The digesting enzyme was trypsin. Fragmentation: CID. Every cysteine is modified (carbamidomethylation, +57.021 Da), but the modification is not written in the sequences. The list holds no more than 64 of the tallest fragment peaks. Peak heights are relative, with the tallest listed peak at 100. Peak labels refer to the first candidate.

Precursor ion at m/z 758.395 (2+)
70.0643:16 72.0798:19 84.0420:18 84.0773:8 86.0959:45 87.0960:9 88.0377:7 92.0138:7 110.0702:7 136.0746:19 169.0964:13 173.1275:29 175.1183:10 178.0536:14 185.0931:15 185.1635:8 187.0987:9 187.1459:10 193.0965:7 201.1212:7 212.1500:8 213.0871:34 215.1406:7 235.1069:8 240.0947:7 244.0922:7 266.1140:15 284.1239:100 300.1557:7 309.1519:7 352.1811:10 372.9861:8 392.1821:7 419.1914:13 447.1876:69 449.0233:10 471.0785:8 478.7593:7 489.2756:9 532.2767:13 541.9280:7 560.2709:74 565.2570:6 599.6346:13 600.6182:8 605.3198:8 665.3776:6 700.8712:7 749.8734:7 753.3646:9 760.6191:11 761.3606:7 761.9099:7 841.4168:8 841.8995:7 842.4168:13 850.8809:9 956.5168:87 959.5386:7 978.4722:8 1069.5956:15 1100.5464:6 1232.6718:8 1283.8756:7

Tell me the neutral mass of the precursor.
Taking the proton mass 1.00728 off the m/z and then multiplying by 2 gives 1514.775 Da.

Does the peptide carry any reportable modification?
Negative.

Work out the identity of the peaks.
b3+ at 284.1239, y8+ at 956.5168, b5+ at 560.2709, b4+ at 447.1876, L/I immonium at 86.0959, b2+ at 213.0871, V immonium at 72.0798, Y immonium at 136.0746, P immonium at 70.0643, a2+ at 185.0931, y9+ at 1069.5956, b3-H2O+ at 266.1140, a4+ at 419.1914, a5+ at 532.2767, internal PA at 169.0964, y1+ at 175.1183, y10+ at 1232.6718, internal AY at 235.1069, internal QD at 244.0922, y12++ at 700.8712, y8++ at 478.7593, precursor-NH3++ at 749.8734, a1+ at 88.0377

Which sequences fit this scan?
DPAYLPTQQDVLR
P(correct): 0.99

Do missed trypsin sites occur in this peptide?
Missed cleavages: none.

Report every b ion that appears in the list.
b2, b3, b4 and b5.

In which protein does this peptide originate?
Guanine nucleotide-binding protein G(q) subunit alpha (GNAQ, Q2PKF4), residues 169 to 181; it is shared, with other genes numbering 1.

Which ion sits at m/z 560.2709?
At m/z 560.2709 the ion is b5+, which denotes the first 5 residues (DPAYL), charge 1+.